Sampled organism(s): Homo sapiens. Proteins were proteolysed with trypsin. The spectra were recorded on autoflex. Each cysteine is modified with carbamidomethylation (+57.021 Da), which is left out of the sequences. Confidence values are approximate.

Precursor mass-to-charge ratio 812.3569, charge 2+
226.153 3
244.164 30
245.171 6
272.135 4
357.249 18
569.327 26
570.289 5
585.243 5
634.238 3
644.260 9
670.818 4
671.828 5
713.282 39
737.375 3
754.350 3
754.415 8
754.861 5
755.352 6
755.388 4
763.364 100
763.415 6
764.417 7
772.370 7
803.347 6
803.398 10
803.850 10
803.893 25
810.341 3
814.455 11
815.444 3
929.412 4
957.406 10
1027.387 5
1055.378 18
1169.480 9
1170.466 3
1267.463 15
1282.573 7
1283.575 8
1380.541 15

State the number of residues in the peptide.
Its length is 13 residues.

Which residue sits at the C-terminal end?
Lysine, symbol K.

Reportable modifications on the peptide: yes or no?
Yes. Mods: phosphorylation on S6.

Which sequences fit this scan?
RDENES[Phospho]PFPDIPK - 0.99

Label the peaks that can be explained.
{"244.164": "y2 +PK", "357.249": "y3 +I", "569.327": "y5 +PD", "272.135": "b2 +RD", "644.260": "b5 +ENE", "1055.378": "b8 +S[Phospho]PF", "1267.463": "b10 +PD", "634.238": "b10++", "1380.541": "b11 +I", "226.153": "y2-H2O", "713.282": "b6-H3PO4", "810.341": "b7-H3PO4", "957.406": "b8-H3PO4", "1169.480": "b10-H3PO4", "585.243": "b10-H3PO4++", "1282.573": "b11-H3PO4", "1027.387": "a8", "763.364": "precursor-H3PO4++", "803.347": "precursor-H2O++", "803.850": "precursor-NH3++", "570.289": "internal PFPDI", "1283.575": "b11-H3PO4 13C"}

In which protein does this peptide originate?
Protein mono-ADP-ribosyltransferase PARP4 (PARP4, Q9UKK3), residues 1181 to 1193.

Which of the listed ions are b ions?
b2, b5, b8, b10 and b11.

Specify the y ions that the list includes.
y2, y3 and y5.